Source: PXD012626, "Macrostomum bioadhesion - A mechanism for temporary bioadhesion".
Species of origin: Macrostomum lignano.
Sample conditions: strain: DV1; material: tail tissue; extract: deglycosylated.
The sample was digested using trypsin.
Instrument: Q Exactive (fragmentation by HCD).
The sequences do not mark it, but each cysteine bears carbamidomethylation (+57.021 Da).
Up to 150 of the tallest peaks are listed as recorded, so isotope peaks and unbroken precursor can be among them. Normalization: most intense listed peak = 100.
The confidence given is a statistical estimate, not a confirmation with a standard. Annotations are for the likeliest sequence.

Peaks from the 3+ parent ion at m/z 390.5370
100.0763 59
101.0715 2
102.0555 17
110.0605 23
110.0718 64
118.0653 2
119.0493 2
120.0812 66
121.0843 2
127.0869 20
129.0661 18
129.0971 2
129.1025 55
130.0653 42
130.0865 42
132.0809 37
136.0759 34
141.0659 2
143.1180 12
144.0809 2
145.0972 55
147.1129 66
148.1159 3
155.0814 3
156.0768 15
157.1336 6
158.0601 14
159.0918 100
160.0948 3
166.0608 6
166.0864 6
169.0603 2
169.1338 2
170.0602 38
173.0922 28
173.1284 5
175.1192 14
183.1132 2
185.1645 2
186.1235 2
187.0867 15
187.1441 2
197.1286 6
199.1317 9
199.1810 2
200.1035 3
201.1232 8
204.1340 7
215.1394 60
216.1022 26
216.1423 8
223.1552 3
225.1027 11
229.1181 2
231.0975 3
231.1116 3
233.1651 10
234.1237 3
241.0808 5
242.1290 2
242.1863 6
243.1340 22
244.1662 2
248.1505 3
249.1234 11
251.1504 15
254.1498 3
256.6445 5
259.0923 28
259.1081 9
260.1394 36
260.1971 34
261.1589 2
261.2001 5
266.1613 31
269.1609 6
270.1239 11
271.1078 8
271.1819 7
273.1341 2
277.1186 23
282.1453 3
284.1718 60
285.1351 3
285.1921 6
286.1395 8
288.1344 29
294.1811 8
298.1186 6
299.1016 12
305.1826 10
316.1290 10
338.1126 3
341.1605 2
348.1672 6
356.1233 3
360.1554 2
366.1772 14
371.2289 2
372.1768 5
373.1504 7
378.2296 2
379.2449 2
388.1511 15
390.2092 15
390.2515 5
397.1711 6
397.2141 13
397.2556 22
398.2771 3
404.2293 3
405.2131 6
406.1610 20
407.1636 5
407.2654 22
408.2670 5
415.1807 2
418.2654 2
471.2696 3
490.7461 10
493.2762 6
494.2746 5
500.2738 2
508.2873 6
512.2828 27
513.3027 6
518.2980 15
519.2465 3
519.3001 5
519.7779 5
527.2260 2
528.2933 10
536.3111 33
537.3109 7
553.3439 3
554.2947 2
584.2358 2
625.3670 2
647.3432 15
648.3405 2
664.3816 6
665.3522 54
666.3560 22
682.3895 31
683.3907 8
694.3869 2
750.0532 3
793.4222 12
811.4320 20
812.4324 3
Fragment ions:
imm. W: 159.0918
y1: 147.1129
imm. H: 110.0718
y2: 284.1718
y1-H2O: 129.1025
a2: 145.0972
y1-NH3: 130.0865
y6: 682.3895
y2-H2O: 266.1613
b2: 173.0922
y4: 512.2828
y3: 397.2556
y7: 811.4320
imm. E: 102.0555
DIH internal: 366.1772
y7-H2O++: 397.2141
y7-H2O: 793.4222
y8-NH3++: 490.7461
y3++: 199.1317
y6 13C: 683.3907
GID internal: 286.1395
WEG internal: 373.1504
y6-H2O: 664.3816
y4-H2O: 494.2746
y4++: 256.6445
imm. W 13C: 160.0948
y7 13C: 812.4324
y1 13C: 148.1159
b2-H2O: 155.0814
y5: 625.3670
b5-H2O: 527.2260
b3-H2O: 341.1605
EGID internal: 415.1807
y3-H2O: 379.2449
Match: ATWEGIDIHK
Estimated probability: 99%
Chemical formula: C53H80N14O16
Precursor mass error: +1.3 ppm
Share of listed intensity explained: 37%
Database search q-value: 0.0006
Stretches of unproven order: A1-T2